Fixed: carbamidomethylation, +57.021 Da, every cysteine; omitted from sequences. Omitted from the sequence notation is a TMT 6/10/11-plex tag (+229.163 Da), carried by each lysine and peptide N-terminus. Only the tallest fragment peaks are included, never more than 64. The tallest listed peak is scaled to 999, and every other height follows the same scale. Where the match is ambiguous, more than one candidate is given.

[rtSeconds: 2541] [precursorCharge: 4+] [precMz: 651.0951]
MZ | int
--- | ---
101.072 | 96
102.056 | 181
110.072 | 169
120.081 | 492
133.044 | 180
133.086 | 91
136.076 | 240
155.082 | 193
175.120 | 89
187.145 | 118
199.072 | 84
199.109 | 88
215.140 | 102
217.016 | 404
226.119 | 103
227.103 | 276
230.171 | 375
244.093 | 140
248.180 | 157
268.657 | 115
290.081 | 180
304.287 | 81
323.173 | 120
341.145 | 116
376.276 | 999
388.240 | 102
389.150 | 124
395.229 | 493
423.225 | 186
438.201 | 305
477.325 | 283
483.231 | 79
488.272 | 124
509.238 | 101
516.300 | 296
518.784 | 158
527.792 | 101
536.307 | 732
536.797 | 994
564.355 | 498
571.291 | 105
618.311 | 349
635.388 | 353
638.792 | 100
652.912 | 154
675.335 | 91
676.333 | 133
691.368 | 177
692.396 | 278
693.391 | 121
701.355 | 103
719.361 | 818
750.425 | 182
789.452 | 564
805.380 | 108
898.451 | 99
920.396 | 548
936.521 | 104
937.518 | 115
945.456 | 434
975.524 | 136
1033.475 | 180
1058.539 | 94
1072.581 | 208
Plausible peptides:
1) MAGETPELTLEQPPQDASTK | secure, 99%
Modified residues: only the fixed ones | Theoretical neutral mass: 2600.3409 Da | Cleavages seen: 11 of 19 | Residues the ladder does not order: M1-E4, P6-E7, T9-Q12, P14-Q15
Annotated peaks:
immonium Q 101.072
immonium E 102.056
tag ion 230.171
internal-QPP 323.173
internal-PQD 341.145
y1 376.276
internal-PPQD 438.201
y2 477.325
y7(2+) 488.272
internal-PPQDA 509.238
y8-H2O(2+) 527.792
y8(2+) 536.797
y3 564.355
b4 618.311
y4 635.388
a5 691.368
b5-H2O 701.355
b5 719.361
y5 750.425
b7 945.456
y7 975.524
b8 1058.539
y8 1072.581
Probably co-isolated: GTQCEDINECEVFPGVCK, 4+, precursor 650.81. Ions: b2 388.240, b3 516.300, y2 536.307, b4 676.333, y4 692.396, y5 789.452, b6 920.396, y6 936.521

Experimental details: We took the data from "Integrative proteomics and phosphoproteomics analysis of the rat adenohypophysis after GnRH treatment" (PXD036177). Sample origin: Rattus norvegicus. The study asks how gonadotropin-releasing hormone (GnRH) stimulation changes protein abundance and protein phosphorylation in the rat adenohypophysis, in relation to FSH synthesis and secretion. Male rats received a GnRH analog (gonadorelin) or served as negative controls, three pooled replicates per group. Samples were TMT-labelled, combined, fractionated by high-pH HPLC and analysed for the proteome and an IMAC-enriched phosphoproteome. Recorded for this sample: material: adenohypophysis; multiplexed conditions: negative control and GnRH (gonadorelin) treated. Protease: trypsin. Instrument: Q Exactive HF (fragmentation by HCD).